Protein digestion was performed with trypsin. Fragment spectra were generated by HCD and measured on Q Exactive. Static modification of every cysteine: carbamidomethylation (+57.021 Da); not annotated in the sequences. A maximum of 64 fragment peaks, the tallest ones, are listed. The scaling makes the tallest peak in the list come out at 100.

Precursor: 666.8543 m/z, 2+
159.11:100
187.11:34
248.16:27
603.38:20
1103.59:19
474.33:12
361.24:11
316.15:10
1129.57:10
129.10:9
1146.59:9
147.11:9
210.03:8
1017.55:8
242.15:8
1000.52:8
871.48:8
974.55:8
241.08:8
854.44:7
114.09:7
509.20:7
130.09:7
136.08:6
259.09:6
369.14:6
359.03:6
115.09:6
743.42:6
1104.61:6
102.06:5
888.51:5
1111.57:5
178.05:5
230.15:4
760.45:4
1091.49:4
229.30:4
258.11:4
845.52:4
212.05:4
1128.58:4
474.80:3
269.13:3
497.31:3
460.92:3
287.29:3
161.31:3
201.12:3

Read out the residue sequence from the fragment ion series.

Precursor: m/z 666.8543; charge: 2+; neutral mass: 1331.694 Da.

The y ions, taken from the C-terminus, build up from water plus a proton (19.018):
y1 147.11: +128.09 = K
y2 248.16: +101.05 = T
y3 361.24: +113.08 = L/I
y4 474.33: +113.09 = L/I
y5 603.38: +129.05 = E
y6 760.45: +157.07 = R(+0.98)
y7 888.51: +128.06 = Q
y8 1017.55: +129.04 = E
y9 1146.59: +129.04 = E
Beyond the last y ion, up to the whole peptide (MH+): 186.11 = a gap that may be S + V (this step gives no order)

Here is the b series, read from the N-terminus and starting from a proton (1.007):
b2 187.11: +186.10 = a gap that may be S + V (this step gives no order)
b3 316.15: +129.04 = E

Sequence with mass gaps: [gap 186.10]EEQR(cit)ELLTK. Any L could be I.

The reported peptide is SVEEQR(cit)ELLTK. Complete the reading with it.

186.10: SV, 186.100 by calculation
The whole peptide comes to 1331.693 Da, against 1331.694 measured.

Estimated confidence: 90%
Peak assignments: {"102.06": "Imm-E", "129.10": "y1-H2O", "130.09": "y1-NH3", "147.11": "y1", "159.11": "a2", "187.11": "b2", "230.15": "y2-H2O", "241.08": "int EE-H2O", "248.16": "y2", "258.11": "int EQ", "259.09": "int EE", "316.15": "b3", "361.24": "y3", "474.33": "y4", "603.38": "y5", "743.42": "y6-NH3", "760.45": "y6", "871.48": "y7-NH3", "888.51": "y7", "1000.52": "y8-NH3", "1017.55": "y8", "1128.58": "y9-H2O", "1129.57": "y9-NH3", "1146.59": "y9"}